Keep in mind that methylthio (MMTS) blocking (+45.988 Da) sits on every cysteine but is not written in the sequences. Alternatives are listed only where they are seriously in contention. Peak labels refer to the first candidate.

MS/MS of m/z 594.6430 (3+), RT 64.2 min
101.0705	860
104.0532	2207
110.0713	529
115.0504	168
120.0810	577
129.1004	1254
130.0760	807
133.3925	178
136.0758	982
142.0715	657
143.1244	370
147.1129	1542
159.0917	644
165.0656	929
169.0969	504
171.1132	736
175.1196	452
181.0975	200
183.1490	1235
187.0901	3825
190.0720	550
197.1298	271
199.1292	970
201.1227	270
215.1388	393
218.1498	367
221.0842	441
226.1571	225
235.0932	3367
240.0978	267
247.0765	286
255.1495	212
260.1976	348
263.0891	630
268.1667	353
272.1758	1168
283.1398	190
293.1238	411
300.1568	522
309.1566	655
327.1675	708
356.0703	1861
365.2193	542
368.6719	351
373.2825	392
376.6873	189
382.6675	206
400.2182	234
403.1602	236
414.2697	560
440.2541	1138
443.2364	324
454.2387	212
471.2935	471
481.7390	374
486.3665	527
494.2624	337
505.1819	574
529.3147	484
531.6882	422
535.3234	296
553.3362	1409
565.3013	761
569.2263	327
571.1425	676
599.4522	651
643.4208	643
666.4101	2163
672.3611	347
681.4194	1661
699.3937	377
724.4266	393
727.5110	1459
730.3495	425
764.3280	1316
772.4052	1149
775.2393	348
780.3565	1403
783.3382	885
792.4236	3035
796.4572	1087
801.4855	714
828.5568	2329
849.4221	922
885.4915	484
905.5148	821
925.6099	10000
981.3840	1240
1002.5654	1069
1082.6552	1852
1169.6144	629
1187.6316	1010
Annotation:
104.0532 → imm(M)
120.0810 → imm(F)
136.0758 → imm(Y)
147.1129 → y1
201.1227 → y2-NH3
218.1498 → y2
247.0765 → b2
365.2193 → y3
494.2624 → y4
565.3013 → y5
780.3565 → b6
792.4236 → y8
905.5148 → y9
1002.5654 → y10
Hits:
#1 MDKEYLPIGGLAEFAK, very high
Mods: none; Formula: C82H128N18O24S; Monoisotopic mass: 1780.9070 Da; Cleavages seen: 9 of 15; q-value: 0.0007; Observed mass: 1780.907 Da; Order not fixed by the main ion series: M1-D2, K3-L6, G9-L11
Probably co-isolated: MMPTQIILLK, charge 2, m/z 594.35; its peaks: y2 260.1976, b2 263.0891, y3 373.2825, y4 486.3665, y5 599.4522, y6 727.5110, y7 828.5568, y8 925.6099

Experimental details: Source organism: Acipenser baerii. The protease used was trypsin. The mass spectrometer used for acquisition was Orbitrap Exploris 480.